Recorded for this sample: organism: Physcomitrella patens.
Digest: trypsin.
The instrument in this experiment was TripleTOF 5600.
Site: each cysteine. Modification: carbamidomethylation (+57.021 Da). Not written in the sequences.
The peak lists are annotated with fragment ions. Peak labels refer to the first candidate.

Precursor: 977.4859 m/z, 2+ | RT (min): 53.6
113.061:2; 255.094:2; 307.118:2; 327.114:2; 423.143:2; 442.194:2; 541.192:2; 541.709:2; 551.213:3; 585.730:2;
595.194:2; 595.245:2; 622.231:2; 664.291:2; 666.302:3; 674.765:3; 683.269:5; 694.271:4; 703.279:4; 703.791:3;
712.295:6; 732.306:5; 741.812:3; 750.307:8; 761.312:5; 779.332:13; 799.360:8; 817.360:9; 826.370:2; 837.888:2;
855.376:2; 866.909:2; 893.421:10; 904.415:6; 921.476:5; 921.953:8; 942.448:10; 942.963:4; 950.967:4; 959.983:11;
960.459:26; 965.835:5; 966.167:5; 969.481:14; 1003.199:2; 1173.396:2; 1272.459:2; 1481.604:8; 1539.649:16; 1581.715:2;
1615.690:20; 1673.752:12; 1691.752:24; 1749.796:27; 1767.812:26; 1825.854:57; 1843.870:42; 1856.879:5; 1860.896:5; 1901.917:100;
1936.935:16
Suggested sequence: no reliable match